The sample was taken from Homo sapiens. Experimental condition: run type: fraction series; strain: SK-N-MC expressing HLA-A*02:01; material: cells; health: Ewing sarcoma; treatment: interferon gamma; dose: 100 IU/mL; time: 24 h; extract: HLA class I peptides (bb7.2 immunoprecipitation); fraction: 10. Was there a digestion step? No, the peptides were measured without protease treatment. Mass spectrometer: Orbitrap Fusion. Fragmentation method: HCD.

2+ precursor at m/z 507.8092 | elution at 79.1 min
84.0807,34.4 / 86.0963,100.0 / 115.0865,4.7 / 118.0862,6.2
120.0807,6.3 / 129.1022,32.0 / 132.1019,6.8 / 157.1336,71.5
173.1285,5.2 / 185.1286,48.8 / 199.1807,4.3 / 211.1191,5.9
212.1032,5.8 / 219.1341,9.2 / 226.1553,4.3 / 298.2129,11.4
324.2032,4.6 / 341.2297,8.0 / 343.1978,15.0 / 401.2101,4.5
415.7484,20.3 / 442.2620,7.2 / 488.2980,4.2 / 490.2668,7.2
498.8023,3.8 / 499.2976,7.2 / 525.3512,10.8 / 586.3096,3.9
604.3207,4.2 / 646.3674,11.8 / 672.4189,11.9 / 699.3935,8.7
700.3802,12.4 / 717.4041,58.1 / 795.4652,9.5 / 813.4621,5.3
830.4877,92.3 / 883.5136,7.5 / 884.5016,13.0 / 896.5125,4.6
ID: ALLARFPNL
Estimated confidence: 0.99
Alternative assignments: none found
Mods: none
Explained intensity: 77%
Bonds covered: 6 of 8
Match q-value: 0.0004
Source protein: Structural maintenance of chromosomes protein 2 (SMC2, O95347)
Position in protein: 498-506
Precursor neutral mass: 1013.604 Da
Residues whose order the peaks leave open: A1-L2, P7-N8
Peak assignments: 132.1019 -> y1, 343.1978 -> y3, 490.2668 -> y4, 646.3674 -> y5, 717.4041 -> y6, 830.4877 -> y7, 415.7484 -> y7^2+, 185.1286 -> b2, 298.2129 -> b3, 525.3512 -> b5, 672.4189 -> b6, 883.5136 -> b8, 442.2620 -> b8^2+, 700.3802 -> y6-NH3, 813.4621 -> y7-NH3, 157.1336 -> a2, 498.8023 -> prec-H2O^2+, 499.2976 -> prec-NH3^2+, 212.1032 -> int. PN, 341.2297 -> int. LAR, 488.2980 -> int. LARF, 86.0963 -> immonium L/I, 120.0807 -> immonium F